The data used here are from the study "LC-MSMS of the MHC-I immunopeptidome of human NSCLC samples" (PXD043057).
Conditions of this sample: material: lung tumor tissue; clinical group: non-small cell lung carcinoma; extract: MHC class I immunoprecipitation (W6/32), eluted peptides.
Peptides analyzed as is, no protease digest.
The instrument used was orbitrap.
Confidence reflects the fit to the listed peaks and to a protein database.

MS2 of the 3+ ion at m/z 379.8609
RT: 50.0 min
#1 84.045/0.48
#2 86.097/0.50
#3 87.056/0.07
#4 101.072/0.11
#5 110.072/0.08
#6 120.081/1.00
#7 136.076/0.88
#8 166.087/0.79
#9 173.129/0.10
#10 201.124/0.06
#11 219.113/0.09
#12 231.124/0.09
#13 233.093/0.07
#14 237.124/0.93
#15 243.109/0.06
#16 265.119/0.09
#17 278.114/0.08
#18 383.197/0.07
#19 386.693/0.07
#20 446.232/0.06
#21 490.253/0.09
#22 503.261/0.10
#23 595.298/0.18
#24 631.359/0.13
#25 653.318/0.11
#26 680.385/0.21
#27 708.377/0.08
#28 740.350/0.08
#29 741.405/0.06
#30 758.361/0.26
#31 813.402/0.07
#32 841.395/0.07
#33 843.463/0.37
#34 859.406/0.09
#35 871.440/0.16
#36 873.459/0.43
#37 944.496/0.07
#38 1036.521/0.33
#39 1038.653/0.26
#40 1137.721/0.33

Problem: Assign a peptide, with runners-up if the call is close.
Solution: {"TYNQKHSLF": "99%"}

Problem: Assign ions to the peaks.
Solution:
m/z 84.045: imm(Q-NH3)
m/z 86.097: imm(L/I)
m/z 87.056: imm(N)
m/z 101.072: imm(Q)
m/z 110.072: imm(H)
m/z 120.081: imm(F)
m/z 136.076: imm(Y)
m/z 166.087: y1
m/z 173.129: internal-SL-CO
m/z 201.124: internal-SL
m/z 237.124: a2
m/z 243.109: internal-NQ
m/z 265.119: b2
m/z 278.114: internal-YN
m/z 386.693: b6++
m/z 503.261: y4
m/z 631.359: y5
m/z 741.405: y6-H2O
m/z 841.395: b7-H2O
m/z 859.406: b7
m/z 873.459: y7
m/z 1036.521: y8